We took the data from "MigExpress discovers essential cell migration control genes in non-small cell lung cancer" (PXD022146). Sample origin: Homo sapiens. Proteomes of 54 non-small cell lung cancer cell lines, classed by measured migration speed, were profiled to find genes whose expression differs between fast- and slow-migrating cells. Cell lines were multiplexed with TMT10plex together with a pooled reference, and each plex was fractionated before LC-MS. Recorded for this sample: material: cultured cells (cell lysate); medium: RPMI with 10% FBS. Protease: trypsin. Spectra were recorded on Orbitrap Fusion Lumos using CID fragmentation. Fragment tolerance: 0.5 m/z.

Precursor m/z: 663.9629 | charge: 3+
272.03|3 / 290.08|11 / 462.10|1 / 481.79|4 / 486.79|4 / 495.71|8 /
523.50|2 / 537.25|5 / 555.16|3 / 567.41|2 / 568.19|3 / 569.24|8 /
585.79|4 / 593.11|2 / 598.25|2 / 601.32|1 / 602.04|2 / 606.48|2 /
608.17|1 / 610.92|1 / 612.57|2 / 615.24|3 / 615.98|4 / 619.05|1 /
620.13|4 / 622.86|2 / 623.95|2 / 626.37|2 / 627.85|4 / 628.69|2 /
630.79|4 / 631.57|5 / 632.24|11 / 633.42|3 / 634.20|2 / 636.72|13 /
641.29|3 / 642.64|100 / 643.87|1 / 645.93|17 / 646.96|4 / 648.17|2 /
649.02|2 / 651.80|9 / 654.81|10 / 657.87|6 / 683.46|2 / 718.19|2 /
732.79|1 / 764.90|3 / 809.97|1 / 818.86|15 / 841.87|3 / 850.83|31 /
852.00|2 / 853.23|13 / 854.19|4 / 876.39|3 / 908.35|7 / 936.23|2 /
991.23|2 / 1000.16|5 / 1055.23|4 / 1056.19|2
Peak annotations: 290.08 y2; 1000.16 y9; 641.29 y12++; 555.16 b5; 495.71 b10++; 626.37 b13++; 683.46 b14++; 764.90 b15++; 850.83 b17++; 908.35 b18++; 272.03 y2-H2O; 632.24 y12-H2O++; 537.25 b5-H2O; 569.24 y10++ or b11++; 853.23 y8 or b9
First choice: [+229.1629]-GPGGGPGGSHM[+15.9949]GGNYGDDR (confidence 0.99)
Mods: a TMT 6/10/11-plex tag on the N-terminus and oxidation on M11 | Elemental formula: C77[13C]4H121N26[15N]O30S | Theoretical neutral mass: 1988.8598 Da | Precursor error: +3.6 ppm | Matched intensity: 30% | From protein: RNA-binding protein FUS (FUS, P35637) | Position in protein: 454-472 | Observed mass: 1988.867 Da | Order not shown by the fragments: G1-G5, P6-G7, G8-H10, M11-G13, G16-D17